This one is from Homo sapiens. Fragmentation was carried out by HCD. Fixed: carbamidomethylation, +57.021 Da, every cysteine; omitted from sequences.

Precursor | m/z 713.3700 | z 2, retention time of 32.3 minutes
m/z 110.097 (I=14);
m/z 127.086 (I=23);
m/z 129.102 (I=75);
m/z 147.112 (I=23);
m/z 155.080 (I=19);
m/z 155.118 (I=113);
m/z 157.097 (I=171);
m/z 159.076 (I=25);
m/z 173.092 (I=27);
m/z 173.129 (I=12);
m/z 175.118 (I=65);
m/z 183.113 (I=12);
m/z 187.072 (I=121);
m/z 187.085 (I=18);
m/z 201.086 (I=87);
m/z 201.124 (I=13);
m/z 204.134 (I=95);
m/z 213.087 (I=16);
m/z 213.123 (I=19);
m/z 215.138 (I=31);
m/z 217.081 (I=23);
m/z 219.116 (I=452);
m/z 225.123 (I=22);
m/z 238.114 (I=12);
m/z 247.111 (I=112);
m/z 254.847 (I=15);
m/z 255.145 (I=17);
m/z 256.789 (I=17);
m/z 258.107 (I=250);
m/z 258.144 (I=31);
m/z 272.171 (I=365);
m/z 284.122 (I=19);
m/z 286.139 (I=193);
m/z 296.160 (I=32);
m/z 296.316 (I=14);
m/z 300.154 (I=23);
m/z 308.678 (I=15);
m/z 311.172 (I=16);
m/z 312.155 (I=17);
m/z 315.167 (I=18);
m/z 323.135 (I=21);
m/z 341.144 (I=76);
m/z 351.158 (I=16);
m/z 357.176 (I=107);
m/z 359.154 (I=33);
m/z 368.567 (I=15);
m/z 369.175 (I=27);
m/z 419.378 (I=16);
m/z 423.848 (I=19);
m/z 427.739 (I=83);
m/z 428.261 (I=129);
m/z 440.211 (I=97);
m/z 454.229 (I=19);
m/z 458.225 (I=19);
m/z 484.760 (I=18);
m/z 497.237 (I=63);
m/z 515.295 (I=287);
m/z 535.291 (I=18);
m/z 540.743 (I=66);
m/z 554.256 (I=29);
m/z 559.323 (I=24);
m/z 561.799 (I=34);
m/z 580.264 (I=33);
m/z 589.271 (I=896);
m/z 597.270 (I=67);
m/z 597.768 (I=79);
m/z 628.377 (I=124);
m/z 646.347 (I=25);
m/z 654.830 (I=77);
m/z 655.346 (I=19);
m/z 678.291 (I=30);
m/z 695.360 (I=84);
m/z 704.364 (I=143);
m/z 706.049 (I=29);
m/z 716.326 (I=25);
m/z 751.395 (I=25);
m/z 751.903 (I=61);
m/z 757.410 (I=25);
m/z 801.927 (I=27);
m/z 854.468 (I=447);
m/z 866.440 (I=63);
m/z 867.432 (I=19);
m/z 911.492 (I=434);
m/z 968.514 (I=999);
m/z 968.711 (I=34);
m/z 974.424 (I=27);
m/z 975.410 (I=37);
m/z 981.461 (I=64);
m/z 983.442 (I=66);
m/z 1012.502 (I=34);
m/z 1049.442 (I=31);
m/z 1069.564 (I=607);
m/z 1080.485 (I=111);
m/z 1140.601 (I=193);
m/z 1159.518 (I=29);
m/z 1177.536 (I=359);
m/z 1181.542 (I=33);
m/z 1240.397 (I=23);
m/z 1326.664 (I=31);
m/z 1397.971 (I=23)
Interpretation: VGEATGGPELSGVPR (confident, 99%)
Modified residues: none
Molecular formula: C60H100N18O22
Monoisotopic mass: 1424.7260 Da
Precursor mass error: -0.4 ppm
Matched intensity: 60%
Backbone bonds with an ion: 13 of 14
Source protein: Brevican core protein (BCAN, Q96GW7)
Position in protein: 565-579
Organism: Homo sapiens
Observed mass: 1424.725 Da
Ion assignments: {"internal GP-CO": 127.086, "a2": 129.102, "internal GP": 155.080, "b2": 157.097, "internal TG": 159.076, "internal AT": 173.092, "internal LS-CO": 173.129, "y1": 175.118, "internal LS-H2O": 183.113, "internal GE": 187.072, "internal EA": 201.086, "internal LS": 201.124, "y2-NH3": 255.145, "internal GEA": 258.107, "a3": 258.144, "y2": 272.171, "internal GPE": 284.122, "b3": 286.139, "internal GGPE": 341.144, "b4": 357.176, "internal GEAT": 359.154, "y8++": 427.739, "y4": 428.261, "b5-H2O": 440.211, "b5": 458.225, "y10++": 484.760, "b6-H2O": 497.237, "y5": 515.295, "y11++": 535.291, "b7-H2O": 554.256, "y12-H2O++": 561.799, "y6": 628.377, "y14-H2O++": 654.830, "precursor-H2O++": 704.364, "y7": 757.410, "y8": 854.468, "y9": 911.492, "y10": 968.514, "y11": 1069.564, "y12": 1140.601, "y14": 1326.664}